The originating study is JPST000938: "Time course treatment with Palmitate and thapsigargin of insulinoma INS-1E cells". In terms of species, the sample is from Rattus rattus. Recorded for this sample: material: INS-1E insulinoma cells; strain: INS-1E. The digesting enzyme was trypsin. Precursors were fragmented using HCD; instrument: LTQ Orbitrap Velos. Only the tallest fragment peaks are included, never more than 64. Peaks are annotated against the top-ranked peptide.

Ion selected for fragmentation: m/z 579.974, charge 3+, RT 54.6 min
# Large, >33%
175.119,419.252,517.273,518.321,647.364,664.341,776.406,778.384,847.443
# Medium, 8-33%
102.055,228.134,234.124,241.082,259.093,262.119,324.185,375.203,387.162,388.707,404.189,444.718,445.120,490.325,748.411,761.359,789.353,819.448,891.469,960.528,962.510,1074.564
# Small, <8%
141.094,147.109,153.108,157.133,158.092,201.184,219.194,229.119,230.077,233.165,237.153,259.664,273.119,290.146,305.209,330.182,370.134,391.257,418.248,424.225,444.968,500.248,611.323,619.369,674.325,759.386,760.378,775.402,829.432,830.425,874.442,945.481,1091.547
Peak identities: 102.055: immonium E, 158.092: y1-NH3, 175.119: y1, 228.134: internal-IN, 229.119: internal-VE, 230.077: internal-ND, 234.124: internal-NF-CO, 241.082: internal-EE-H2O, 259.093: internal-EE, 262.119: internal-NF, 273.119: y2-NH3, 290.146: y2, 305.209: cleaved tag, 375.203: internal-INF, 387.162: y3-NH3, 391.257: a1, 404.189: y3, 419.252: b1, 490.325: a2, 500.248: y4-NH3, 517.273: y4, 518.321: b2, 619.369: a3, 647.364: b3, 664.341: y5, 748.411: a4, 759.386: b4-NH3, 760.378: y6-H2O, 761.359: y6-NH3, 776.406: b4, 778.384: y6, 819.448: a5, 829.432: b5-H2O, 830.425: b5-NH3, 847.443: b5, 874.442: y7-NH3, 891.469: y7, 945.481: y8-NH3, 960.528: b6, 962.510: y8, 1074.564: b7, 1091.547: y9
Sequence: (+304.21)-NVEEAINFINDR (confidence 99%)
Modified residues: an iTRAQ 8-plex tag on the N-terminus
Formula: C68[13C]7H120N21[15N]O25
Cleavages seen: 11 of 11
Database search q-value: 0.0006